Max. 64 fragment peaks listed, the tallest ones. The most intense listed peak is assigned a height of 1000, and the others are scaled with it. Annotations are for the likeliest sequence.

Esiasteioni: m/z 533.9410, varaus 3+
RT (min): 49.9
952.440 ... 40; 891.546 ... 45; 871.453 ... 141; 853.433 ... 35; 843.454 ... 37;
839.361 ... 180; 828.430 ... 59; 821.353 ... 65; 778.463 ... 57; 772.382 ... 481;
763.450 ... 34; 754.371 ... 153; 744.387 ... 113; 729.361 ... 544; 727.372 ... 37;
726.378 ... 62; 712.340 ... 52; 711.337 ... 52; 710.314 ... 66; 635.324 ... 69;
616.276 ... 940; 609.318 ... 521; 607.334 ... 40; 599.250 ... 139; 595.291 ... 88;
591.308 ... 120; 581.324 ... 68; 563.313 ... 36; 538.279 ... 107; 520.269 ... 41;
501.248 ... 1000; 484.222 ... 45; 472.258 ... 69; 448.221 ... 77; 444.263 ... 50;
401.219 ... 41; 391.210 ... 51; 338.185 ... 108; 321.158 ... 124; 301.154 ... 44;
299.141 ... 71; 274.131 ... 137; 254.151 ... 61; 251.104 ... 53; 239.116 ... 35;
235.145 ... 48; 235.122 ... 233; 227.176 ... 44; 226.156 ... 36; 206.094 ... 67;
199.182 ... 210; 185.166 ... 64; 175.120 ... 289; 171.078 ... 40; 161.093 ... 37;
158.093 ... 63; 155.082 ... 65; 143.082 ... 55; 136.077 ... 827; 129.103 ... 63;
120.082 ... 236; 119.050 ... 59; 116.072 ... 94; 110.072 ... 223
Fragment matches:
110.072  Imm-H
120.082  Imm-F
136.077  Imm-Y
155.082  internal PG
158.093  y1-17
175.120  y1
235.122  b2
254.151  internal PGV
274.131  b3-18
321.158  y2-17
338.185  y2
391.210  b4
401.219  internal PGVF
472.258  internal PGVFA
484.222  y3-17
501.248  y3
520.269  b5-18
538.279  b5
581.324  a6
591.308  b6-18
599.250  y4-17
609.318  b6
616.276  y4
635.324  internal PGVFAY
712.340  y5-17
729.361  y5
744.387  a7
754.371  b7-18
772.382  b7
828.430  y6
843.454  a8
853.433  b8-18
871.453  b8
Candidates, best first:
  HPGVFAYVLN(deam)YYR | 0.99
Elemental formula: C78H106N18O19
Monoisotopic mass: 1598.7882 Da
Precursor error: +8.1 ppm
Intensity explained: 79%
Observed mass: 1598.801 Da
Order not fixed by the main ion series: H1-P2, G3-V4

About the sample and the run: Species sampled: Homo sapiens. The proteins were cleaved with trypsin. Ions fragmented via HCD.